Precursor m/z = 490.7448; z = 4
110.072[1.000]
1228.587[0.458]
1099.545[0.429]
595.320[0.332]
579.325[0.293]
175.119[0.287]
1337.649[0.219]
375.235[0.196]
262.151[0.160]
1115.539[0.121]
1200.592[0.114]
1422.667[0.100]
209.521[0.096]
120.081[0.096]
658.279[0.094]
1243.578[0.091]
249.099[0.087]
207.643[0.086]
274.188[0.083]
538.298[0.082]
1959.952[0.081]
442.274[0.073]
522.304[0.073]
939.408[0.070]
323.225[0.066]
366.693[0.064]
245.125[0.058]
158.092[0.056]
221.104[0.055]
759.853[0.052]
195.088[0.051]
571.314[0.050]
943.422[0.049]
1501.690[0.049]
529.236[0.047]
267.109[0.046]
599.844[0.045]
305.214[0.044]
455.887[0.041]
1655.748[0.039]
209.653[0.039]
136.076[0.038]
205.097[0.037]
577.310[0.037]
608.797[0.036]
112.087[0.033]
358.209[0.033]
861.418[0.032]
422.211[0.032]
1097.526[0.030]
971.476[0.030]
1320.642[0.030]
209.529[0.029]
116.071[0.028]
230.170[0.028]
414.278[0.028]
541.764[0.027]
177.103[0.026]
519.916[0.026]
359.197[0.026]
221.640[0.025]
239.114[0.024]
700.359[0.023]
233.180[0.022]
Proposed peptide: no peptide assigned
Precursor neutral mass: 1958.950 Da

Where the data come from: The sample was sourced from Python bivittatus. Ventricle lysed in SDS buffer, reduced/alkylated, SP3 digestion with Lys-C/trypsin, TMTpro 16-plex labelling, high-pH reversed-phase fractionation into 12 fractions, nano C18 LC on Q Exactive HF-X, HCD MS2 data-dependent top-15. Sample conditions: material: heart ventricle tissue; mixed: pooled feeding timepoints (TMT multiplex). Protease used: trypsin. Acquisition was done on Q Exactive HF-X. Fragments with a clear isotope pattern were recalculated as singly charged ions.